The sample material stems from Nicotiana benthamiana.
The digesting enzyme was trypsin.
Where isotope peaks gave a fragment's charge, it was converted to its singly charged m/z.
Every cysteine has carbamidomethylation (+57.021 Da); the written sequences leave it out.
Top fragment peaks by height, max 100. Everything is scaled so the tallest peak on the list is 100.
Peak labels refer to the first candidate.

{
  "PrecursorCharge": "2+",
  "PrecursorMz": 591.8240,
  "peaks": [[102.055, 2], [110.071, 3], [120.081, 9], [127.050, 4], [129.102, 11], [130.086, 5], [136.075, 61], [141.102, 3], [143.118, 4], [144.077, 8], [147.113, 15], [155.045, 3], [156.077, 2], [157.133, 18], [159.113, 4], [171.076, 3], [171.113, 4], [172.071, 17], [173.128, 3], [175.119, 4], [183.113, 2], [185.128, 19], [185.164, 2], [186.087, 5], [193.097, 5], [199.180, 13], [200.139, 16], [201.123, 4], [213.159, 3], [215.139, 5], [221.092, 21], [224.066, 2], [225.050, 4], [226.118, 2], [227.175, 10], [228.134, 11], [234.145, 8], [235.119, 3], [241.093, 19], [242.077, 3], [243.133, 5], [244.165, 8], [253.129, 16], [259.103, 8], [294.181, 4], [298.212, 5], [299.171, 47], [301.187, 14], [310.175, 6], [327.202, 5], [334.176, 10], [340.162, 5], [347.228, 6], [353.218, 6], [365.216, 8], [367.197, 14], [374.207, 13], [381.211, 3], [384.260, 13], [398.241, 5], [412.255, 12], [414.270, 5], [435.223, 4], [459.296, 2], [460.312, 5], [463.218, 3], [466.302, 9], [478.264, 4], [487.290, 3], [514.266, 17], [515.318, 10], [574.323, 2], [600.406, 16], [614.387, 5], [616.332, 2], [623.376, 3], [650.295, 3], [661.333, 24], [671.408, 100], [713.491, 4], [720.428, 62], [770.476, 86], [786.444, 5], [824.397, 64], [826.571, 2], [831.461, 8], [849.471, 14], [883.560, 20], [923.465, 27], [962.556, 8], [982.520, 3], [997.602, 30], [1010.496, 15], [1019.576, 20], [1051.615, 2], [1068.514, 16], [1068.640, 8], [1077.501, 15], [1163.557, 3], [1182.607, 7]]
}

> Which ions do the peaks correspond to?
y1 at 147.11; y2 at 234.15; y3 at 347.23; y4 at 460.31; y5 at 623.38; y6 at 720.43; y7 at 849.47; y8 at 962.56; y9 at 1019.58; b2 at 221.09; b3 at 334.18; b4 at 463.22; y1-H2O at 129.10; y1-NH3 at 130.09; y7-H2O at 831.46; a2 at 193.10; a4 at 435.22; internal-PYL at 374.21; internal-PYLI at 487.29; internal-PYLIS at 574.32; immonium E at 102.06; immonium Y at 136.08

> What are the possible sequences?
YGLEPYLISK (99%)

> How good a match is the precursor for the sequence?
Computed m/z 591.8239, giving +0.2 ppm error.

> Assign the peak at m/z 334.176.
Assignment for m/z 334.176: b3, i.e. the first 3 residues (YGL), charge 1+.

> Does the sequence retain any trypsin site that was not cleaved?
Zero.